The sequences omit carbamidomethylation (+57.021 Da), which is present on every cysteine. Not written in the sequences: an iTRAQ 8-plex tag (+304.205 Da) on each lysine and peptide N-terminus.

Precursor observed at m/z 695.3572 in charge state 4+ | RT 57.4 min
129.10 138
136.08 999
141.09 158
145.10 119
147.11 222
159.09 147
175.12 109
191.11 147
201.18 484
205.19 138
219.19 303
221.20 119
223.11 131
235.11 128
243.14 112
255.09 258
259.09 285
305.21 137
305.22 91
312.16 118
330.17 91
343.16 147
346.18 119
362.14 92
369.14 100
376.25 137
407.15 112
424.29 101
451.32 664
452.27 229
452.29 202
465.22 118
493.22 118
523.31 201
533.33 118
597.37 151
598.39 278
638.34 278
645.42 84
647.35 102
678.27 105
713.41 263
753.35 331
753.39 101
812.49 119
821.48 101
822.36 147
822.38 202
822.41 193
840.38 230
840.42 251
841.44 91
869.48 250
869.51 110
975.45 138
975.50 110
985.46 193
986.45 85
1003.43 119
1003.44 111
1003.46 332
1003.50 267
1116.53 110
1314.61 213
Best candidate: FADDSYIESYISTIGVDFK [near certain]
Theoretical neutral mass: 2777.4261 Da | Mass error: -9.5 ppm | Intensity explained: 38% | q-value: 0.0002 | Observed mass: 2777.400 Da | Order not shown by the fragments: D4-S5, E8-I14
Peak labels:
- y1, 451.32
- y2, 598.39
- y3, 713.41
- y4, 812.49
- y5, 869.51
- b1, 452.29
- b2, 523.31
- b3, 638.34
- b5, 840.42
- b6, 1003.46
- b7, 1116.53
- b5-H2O, 822.38
- b6-H2O, 985.46
- b9-H2O, 1314.61
- a1, 424.29
- Y immonium, 136.08

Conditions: Sample: Arachis hypogaea. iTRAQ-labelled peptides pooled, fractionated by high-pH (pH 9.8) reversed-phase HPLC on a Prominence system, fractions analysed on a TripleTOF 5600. Recorded for this sample: run type: fraction series; material: shell; extract: high-pH reversed-phase peptide fraction; itraq channels: mixed treatment conditions. The proteins were cleaved with trypsin. Run on TripleTOF 5600.